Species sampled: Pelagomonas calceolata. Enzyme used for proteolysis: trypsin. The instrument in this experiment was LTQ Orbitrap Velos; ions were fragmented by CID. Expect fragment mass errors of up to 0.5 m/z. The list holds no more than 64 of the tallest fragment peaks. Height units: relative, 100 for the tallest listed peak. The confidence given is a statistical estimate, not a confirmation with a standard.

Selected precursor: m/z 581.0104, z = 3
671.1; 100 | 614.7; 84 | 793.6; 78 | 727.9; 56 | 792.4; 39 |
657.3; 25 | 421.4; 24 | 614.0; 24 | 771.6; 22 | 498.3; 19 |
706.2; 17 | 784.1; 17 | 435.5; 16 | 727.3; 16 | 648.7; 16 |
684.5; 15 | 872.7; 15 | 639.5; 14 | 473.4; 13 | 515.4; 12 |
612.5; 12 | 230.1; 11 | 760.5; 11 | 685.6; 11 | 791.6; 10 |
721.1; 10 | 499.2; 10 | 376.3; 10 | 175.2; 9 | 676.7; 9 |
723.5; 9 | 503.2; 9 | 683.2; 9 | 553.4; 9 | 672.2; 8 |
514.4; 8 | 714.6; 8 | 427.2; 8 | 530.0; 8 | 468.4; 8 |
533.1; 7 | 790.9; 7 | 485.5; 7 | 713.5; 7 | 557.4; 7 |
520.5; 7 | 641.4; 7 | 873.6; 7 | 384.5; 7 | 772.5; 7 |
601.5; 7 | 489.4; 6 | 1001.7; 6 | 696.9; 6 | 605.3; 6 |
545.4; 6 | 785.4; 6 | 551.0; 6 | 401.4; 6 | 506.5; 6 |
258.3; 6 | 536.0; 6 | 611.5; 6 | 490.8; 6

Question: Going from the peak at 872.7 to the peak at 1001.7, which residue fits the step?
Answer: Difference 129.0, in line with glutamate (E) (residue mass 129.0).

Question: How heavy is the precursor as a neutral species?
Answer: Taking the proton mass 1.00728 off the m/z and then multiplying by 3 gives 1740.009 Da.

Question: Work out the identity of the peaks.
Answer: {"y1": 175.2, "y3": 401.4, "b5^2+": 435.5, "b2-NH3": 498.3, "y4": 514.4, "b2": 515.4, "y5-H2O": 553.4, "b3": 612.5, "y11^2+": 614.0, "b9^2+": 614.7, "b10^2+": 671.1, "y12-H2O^2+": 683.2, "y6": 684.5, "b4-NH3": 723.5, "y7": 771.6, "y7 isotope": 772.5, "b12^2+": 784.1, "y8": 872.7, "y8 isotope": 873.6, "y9": 1001.7}

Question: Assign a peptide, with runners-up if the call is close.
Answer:
- (tmt)-ERPQETSLGLLLR | 0.99

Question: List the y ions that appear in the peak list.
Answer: y1, y3, y4, y6, y7, y8, y9 and y11.